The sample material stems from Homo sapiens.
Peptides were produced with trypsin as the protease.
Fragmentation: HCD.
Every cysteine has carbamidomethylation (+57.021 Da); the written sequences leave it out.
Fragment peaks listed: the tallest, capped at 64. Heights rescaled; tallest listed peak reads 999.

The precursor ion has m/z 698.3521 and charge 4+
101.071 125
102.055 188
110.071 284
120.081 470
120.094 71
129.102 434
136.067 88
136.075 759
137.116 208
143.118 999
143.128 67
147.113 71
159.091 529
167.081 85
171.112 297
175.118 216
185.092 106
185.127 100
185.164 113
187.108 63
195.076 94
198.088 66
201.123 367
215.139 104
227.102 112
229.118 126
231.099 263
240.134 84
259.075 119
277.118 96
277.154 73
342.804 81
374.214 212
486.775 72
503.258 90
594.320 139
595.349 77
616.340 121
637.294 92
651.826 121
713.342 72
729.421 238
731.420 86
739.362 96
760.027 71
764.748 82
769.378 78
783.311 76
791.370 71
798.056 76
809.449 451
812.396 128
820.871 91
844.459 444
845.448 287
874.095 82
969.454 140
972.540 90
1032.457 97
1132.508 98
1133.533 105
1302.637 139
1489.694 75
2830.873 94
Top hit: AVTELGRPDAEYWN(deam)SQKDILEQAR
Conf.: probable, 85%
Modified residues: deamidation on N14 | Share of listed intensity explained: 51% | Cleavages seen: 10 of 23 | Organism: Homo sapiens
Explained peaks:
- 143.12: a2
- 136.08: imm(Y)
- 159.09: imm(W)
- 844.46: y7
- 201.12: VT internal
- 171.11: b2
- 231.10: TE internal
- 729.42: y6
- 175.12: y1
- 374.21: y3
- 102.06: imm(E)
- 1302.64: b12
- 594.32: y10++
- 229.12: DI internal
- 101.07: imm(Q)
- 616.34: y5
- 651.83: b12++
- 972.54: y8
- 503.26: y4
- 874.10: y22+++
- 486.78: y8++